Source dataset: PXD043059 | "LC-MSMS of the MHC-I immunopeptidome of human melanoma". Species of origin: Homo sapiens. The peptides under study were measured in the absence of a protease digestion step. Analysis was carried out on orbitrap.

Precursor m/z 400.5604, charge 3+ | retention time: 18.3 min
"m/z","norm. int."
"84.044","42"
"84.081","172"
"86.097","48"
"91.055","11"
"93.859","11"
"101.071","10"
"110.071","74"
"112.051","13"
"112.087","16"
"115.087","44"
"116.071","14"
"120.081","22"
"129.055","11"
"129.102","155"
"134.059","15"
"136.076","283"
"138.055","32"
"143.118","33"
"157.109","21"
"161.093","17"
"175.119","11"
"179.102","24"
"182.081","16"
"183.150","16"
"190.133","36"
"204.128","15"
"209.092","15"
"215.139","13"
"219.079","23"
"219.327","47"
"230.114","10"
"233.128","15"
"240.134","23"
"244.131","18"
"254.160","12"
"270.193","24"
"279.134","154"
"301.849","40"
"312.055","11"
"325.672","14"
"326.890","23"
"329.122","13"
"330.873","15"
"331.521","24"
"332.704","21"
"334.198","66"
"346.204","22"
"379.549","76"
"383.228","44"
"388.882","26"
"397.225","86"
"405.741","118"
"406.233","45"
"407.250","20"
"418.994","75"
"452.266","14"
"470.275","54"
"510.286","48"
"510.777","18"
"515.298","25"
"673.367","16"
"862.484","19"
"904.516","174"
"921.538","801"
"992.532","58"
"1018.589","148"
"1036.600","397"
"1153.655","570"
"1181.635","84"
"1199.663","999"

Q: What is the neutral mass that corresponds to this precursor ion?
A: 1198.659 Da, from (m/z − 1.00728) × 3.

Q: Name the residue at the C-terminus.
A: It is tyrosine (Y).

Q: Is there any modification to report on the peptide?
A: No, there is none to report.

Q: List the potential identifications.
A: RIHTREKPY
Certainty: very strong

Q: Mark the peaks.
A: 84.044 immonium E-H2O, 84.081 immonium K-NH3, 86.097 immonium L/I, 110.071 immonium H, 112.087 immonium R-NH3, 136.076 immonium Y, 182.081 y1, 204.128 b3^2, 270.193 b2, 279.134 y2, 332.704 b5^2, 397.225 b6^2, 407.250 b3, 452.266 b7-H2O^2, 904.516 b7-NH3, 921.538 b7, 1018.589 b8, 1199.663 p

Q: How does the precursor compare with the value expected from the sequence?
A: Error in ppm: +1.9 (calculated m/z 400.5596).

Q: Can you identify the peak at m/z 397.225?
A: m/z 397.225 is identified as b6^2, representing the first 6 residues (RIHTRE), charge 2+.

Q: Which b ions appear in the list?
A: b2, b3, b5, b6, b7 and b8.

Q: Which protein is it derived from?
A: Zinc finger protein 165 (ZNF165, P49910), residues 420 to 428; the same sequence is also encoded elsewhere (other genes: 10).